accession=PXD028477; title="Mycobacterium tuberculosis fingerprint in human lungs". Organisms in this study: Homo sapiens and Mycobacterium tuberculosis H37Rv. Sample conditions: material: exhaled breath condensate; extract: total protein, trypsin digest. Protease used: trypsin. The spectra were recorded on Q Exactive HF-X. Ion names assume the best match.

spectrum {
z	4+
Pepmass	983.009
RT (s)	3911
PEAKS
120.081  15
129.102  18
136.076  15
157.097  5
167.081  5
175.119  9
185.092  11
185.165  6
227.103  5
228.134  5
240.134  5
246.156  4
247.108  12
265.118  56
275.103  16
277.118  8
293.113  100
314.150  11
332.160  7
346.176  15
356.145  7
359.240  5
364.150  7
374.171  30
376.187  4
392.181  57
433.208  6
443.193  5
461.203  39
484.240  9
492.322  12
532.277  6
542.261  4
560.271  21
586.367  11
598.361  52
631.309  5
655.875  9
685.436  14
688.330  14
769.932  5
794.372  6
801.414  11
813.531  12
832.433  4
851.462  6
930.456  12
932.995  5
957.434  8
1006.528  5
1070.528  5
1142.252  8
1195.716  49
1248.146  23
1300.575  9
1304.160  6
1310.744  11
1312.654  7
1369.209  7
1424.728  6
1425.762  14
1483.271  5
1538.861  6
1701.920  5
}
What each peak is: 175.119 = y1+, 246.156 = y2+, 359.240 = y3+, 586.367 = y5+, 685.436 = y6+, 813.531 = y7+, 492.322 = y9++, 1195.716 = y11+, 598.361 = y11++, 1310.744 = y12+, 655.875 = y12++, 1425.762 = y13+, 1538.861 = y14+, 769.932 = y14++, 1701.920 = y15+, 851.462 = y15++, 932.995 = y16++, 1006.528 = y17++, 1248.146 = y21++, 832.433 = y21+++, 1369.209 = y23++, 1142.252 = y29+++, 293.113 = b2+, 392.181 = b3+, 1304.160 = y22-NH3++, 1424.728 = y24-NH3++, 275.103 = b2-H2O+, 374.171 = b3-H2O+, 265.118 = a2+, 157.097 = int. PS-CO, 167.081 = int. PS-H2O, 185.092 = int. PS, 227.103 = int. EP, 228.134 = int. VQ, 277.118 = int. FE, 314.150 = int. PSF-H2O, 332.160 = int. PSF, 356.145 = int. EPE, 364.150 = int. SFE, 376.187 = int. FEV, 461.203 = int. PSFE, 484.240 = int. PEEK, 560.271 = int. PSFEV, 631.309 = int. PEEKF, 688.330 = int. PSFEVQ, 794.372 = int. PEEKFY, 120.081 = immonium F, 136.076 = immonium Y
Ranking:
- EYVLPSFEVQLEPEEKFYYIDDPDGLKVNIIAR: 90%
PTMs: none | Elemental formula: C183H274N40O56 | Matched intensity: 85% | Cleavages seen: 19 of 32 | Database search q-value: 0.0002 | Protein: Complement C3 (C3, Q2UVX4) | Location: 225-257 | Neutral mass: 3928.007 Da | Order not shown by the fragments: E1-Y2, P5-Q10, L11-E12, P13-K16, P23-D24, G25-L26, N29-I30